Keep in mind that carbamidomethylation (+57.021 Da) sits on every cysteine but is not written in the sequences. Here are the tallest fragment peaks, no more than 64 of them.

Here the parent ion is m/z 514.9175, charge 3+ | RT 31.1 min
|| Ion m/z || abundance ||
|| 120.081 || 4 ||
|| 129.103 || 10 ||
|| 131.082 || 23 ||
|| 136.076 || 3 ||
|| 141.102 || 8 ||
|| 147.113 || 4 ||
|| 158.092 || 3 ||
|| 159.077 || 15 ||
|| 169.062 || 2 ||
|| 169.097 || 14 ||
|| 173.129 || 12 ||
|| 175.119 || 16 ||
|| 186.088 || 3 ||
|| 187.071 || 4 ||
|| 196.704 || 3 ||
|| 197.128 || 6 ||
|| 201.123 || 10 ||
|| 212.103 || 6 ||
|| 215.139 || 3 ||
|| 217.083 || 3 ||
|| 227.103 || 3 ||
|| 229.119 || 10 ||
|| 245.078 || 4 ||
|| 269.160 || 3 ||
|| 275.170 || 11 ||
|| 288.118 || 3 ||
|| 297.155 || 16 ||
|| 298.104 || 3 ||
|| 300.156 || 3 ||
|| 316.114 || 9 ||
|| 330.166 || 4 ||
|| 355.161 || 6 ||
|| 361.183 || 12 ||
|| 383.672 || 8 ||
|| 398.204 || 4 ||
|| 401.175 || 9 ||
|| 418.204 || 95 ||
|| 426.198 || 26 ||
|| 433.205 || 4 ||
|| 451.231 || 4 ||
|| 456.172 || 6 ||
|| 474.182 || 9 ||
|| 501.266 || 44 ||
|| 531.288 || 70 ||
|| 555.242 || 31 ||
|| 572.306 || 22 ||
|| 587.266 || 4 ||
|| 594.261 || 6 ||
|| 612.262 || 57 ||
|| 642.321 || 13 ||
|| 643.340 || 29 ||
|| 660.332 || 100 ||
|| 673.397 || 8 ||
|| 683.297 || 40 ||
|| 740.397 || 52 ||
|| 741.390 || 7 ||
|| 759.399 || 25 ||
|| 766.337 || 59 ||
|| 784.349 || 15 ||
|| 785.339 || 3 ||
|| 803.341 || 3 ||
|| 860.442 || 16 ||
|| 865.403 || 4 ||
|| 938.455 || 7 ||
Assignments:
mz,ion
129.103,y1-18
131.082,a2
147.113,y1
159.077,b2
201.123,y2-17
275.170,y3
288.118,b3
298.104,internal AED-18
300.156,internal DAL
316.114,internal AED
330.166,internal LDT
355.161,internal APEG
456.172,b5-18
474.182,b5
501.266,y5
572.306,y6
587.266,b6
643.340,y7
740.397,y8
785.339,b8-18
803.341,b8
938.455,y10-18
Call: SAEDALDTPAAPEGAK
How sure: 0.90
Mods: none | Calculated mass: 1541.7209 Da | Precursor error: +6.3 ppm | Explained intensity: 27% | Backbone bonds with an ion: 10 of 15 | Protein: Calpain catalytic domain-containing protein (SMACR_04079, A0A8S8ZMG9)

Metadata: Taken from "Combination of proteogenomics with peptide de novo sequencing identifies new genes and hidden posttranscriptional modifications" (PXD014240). Sample species: Sordaria macrospora. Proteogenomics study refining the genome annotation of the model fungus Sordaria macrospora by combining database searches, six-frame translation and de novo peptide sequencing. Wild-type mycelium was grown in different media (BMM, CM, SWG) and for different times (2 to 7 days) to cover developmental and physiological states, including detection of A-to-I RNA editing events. The sample: strain: R19027 (wild type); genotype: wild type; genome: PRJNA391581; material: mycelium; time: 7 days; medium: BMM liquid medium; method: trypsin digestion, pH 8. The digestion used trypsin.